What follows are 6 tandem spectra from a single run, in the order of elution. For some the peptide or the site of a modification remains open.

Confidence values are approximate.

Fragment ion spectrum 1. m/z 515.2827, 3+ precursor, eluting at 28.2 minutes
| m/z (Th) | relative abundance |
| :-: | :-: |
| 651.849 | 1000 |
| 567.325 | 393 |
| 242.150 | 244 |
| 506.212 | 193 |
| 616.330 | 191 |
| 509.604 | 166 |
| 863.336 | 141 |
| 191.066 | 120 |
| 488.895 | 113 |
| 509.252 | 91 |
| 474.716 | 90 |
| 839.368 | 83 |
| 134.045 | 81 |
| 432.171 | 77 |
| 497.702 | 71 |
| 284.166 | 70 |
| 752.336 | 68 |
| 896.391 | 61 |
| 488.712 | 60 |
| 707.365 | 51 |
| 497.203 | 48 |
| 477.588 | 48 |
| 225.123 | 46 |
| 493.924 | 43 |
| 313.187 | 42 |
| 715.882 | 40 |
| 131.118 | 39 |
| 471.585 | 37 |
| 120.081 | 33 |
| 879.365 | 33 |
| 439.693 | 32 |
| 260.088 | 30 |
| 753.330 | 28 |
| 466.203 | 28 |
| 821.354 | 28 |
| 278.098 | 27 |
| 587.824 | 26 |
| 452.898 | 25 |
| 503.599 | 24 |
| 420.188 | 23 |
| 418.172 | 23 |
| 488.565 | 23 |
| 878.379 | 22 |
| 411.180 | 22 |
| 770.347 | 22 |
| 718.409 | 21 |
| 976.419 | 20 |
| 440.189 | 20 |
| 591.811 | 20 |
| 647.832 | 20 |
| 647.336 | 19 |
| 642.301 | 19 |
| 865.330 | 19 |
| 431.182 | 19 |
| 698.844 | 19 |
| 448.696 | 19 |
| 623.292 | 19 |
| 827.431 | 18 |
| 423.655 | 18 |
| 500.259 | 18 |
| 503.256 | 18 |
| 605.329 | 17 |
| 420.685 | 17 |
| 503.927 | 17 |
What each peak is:
587.824 y10^2
616.330 y11^2
651.849 y12^2
715.882 y13^2
477.588 y13^3
242.150 b2
313.187 b3
707.365 y13-17^2
225.123 b2-17
509.604 prec-17^3
Plausible peptides:
1. LQAGGGVLEQRPYR 0.90
Molecular formula: C67H110N22O20 | Backbone bonds with an ion: 4 of 13 | Order not shown by the fragments: G5-R14

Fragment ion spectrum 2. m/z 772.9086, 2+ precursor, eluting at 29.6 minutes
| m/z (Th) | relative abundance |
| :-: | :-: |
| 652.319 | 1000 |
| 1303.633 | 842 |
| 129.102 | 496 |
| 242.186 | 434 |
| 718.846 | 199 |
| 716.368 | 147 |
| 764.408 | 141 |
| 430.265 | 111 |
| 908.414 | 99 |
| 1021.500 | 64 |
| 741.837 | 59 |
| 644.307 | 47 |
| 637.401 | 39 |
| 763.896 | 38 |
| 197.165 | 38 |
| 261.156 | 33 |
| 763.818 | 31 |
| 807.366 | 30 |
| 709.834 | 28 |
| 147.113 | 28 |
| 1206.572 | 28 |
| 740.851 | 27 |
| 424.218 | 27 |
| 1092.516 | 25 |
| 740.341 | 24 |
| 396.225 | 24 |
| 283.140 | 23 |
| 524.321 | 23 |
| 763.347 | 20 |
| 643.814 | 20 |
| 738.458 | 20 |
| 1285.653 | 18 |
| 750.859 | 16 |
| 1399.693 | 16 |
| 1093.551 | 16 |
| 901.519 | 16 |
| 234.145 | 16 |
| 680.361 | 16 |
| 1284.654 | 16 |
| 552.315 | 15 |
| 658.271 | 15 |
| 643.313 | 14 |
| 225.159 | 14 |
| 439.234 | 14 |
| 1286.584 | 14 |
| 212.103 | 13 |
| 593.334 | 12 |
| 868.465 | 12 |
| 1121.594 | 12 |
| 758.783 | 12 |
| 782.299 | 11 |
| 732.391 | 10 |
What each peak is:
147.113 y1
261.156 y2
424.218 y3
644.307 y5
807.366 y6
908.414 y7
1021.500 y8
1206.572 y10
1303.633 y11
652.319 y11^2
716.368 y12^2
242.186 b2
524.321 b5
637.401 b6
738.458 b7
901.519 b8
1121.594 b10
1284.654 b11
129.102 y1-18
643.313 y11-18^2
643.814 y11-17^2
225.159 b2-17
763.896 prec-18^2
212.103 int. PN
283.140 int. PNA
396.225 int. PNAI
1285.653 b11 M+1
Plausible peptides:
1. IKPNAITYGYYNK 0.99
Molecular formula: C73H109N17O20 | Backbone bonds with an ion: 10 of 12 | Order not shown by the fragments: N4-A5, G9-Y10

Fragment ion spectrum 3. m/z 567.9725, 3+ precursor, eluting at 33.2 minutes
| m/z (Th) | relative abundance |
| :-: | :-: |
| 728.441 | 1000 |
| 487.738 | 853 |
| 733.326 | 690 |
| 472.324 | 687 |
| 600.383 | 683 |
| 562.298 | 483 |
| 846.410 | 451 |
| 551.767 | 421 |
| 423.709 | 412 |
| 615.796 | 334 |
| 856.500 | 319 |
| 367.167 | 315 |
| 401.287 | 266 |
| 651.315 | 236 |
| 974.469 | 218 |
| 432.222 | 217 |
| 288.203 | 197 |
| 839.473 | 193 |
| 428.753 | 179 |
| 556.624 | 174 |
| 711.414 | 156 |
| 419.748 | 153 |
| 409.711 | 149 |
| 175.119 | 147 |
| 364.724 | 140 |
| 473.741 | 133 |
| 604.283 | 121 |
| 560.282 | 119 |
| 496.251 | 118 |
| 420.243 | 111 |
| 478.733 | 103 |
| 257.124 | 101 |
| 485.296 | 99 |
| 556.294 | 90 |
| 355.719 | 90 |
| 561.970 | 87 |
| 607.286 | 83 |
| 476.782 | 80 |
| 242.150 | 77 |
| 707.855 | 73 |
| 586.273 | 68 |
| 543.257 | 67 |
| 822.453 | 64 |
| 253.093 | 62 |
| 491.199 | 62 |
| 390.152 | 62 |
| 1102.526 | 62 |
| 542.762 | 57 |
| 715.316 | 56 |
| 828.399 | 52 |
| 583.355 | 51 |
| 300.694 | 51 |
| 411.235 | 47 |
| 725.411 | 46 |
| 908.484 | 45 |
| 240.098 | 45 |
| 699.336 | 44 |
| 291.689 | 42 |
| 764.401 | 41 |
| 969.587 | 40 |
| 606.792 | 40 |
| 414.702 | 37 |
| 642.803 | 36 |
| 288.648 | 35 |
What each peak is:
175.119 y1
288.203 y2
401.287 y3
472.324 y4
600.383 y5
300.694 y5^2
728.441 y6
364.724 y6^2
856.500 y7
428.753 y7^2
969.587 y8
485.296 y8^2
725.411 y12^2
253.093 b2
390.152 b3
491.199 b4
604.283 b5
733.326 b6
367.167 b6^2
846.410 b7
423.709 b7^2
974.469 b8
487.738 b8^2
1102.526 b9
551.767 b9^2
615.796 b10^2
651.315 b11^2
707.855 b12^2
764.401 b13^2
583.355 y5-17
711.414 y6-17
839.473 y7-17
420.243 y7-17^2
476.782 y8-17^2
586.273 b5-18
715.316 b6-18
828.399 b7-18
414.702 b7-18^2
478.733 b8-18^2
542.762 b9-18^2
543.257 b9-17^2
606.792 b10-18^2
607.286 b10-17^2
642.803 b11-17^2
561.970 prec-18^3
562.298 prec-17^3
242.150 int. IQ
257.124 int. QQ
Plausible peptides:
1. DHHTLEIQQQALLR 0.99
Molecular formula: C73H120N24O23 | Backbone bonds with an ion: 12 of 13 | Order not shown by the fragments: D1-H2

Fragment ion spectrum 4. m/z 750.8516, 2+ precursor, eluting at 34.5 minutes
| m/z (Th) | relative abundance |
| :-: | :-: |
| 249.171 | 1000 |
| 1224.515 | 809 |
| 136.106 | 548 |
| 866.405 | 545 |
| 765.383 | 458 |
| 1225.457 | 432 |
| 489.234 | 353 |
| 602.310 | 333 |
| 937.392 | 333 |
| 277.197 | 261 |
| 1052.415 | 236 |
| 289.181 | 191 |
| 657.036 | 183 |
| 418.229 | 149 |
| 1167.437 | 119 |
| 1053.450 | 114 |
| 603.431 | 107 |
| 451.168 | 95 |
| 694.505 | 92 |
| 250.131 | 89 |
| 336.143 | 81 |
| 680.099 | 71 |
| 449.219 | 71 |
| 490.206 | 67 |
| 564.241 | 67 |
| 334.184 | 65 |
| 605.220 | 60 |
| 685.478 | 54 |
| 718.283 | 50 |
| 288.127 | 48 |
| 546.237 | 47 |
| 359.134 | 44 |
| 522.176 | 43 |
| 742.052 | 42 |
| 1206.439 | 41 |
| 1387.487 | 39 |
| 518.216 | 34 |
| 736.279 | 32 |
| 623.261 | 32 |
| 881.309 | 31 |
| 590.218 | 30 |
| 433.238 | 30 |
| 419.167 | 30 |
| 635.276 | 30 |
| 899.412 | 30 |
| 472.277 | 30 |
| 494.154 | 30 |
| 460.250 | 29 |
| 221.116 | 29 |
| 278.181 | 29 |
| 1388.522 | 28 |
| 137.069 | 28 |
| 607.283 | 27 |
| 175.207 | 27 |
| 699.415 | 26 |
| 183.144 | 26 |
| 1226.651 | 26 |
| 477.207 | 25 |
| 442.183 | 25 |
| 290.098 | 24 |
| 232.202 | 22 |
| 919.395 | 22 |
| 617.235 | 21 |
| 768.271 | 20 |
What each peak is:
489.234 y5
765.383 y7
564.241 b5
635.276 b6
Plausible peptides:
1. LYGDDATYLAEGGR 0.90
Molecular formula: C65H97N17O24 | Backbone bonds with an ion: 4 of 13 | Order not shown by the fragments: L1-D5, Y8-L9, A10-R14

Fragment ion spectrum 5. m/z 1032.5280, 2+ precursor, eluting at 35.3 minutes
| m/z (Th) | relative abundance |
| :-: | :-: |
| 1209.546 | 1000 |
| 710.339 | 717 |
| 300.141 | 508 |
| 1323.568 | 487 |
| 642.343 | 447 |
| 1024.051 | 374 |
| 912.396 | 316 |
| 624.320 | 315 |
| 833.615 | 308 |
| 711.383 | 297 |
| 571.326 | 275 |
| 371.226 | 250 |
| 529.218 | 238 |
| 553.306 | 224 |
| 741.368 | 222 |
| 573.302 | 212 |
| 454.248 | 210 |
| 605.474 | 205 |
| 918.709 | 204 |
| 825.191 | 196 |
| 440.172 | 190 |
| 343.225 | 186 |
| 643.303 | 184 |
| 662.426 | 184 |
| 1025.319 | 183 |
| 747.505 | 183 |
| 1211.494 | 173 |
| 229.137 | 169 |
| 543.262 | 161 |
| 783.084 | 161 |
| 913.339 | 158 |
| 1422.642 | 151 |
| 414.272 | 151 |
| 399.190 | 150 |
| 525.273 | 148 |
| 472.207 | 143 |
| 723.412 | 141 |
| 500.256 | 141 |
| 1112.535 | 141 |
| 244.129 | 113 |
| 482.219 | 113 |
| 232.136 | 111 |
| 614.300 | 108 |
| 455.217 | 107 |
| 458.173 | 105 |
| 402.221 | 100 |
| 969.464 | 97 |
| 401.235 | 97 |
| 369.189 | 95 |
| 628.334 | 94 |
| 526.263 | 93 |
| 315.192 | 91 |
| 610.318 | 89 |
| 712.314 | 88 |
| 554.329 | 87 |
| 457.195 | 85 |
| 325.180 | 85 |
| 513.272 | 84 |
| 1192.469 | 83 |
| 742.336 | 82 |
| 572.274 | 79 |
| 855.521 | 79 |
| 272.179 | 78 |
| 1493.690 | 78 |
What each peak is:
232.136 y2
573.302 y6
1112.535 y11
642.343 b7
553.306 b6-18
723.412 b8-18
Plausible peptides:
1. LDAVTAAVNPSLSDHGNGLGR 0.60
2. another sequence or form 0.40

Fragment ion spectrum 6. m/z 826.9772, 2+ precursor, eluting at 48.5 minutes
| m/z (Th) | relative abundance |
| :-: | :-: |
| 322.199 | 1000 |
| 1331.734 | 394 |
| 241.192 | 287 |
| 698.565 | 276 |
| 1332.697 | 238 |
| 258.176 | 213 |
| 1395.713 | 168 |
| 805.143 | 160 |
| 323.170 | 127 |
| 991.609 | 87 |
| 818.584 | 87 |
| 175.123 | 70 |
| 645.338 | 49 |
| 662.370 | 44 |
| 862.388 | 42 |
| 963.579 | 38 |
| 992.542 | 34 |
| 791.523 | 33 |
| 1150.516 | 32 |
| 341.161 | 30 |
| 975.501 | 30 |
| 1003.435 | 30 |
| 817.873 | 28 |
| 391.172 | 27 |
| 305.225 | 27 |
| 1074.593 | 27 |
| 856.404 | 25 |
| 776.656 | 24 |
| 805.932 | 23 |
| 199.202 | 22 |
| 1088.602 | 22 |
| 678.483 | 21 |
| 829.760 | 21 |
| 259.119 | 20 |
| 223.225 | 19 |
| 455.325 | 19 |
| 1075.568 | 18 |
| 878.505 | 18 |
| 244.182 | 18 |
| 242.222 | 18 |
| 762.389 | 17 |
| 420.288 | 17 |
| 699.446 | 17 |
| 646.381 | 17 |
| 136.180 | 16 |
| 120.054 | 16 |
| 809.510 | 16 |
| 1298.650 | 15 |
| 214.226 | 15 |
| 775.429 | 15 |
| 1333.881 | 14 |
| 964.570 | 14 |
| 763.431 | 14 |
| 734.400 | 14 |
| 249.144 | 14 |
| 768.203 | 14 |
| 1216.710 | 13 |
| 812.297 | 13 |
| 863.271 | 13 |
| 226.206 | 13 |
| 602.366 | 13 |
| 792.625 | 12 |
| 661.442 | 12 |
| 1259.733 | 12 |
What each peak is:
1088.602 y9
791.523 b7
Plausible peptides:
1. TRPPLLISLPQDFR 0.60
2. another sequence or form 0.40

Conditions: The sample: run type: standard. Fragmented by HCD. The sample consists of synthetic peptides.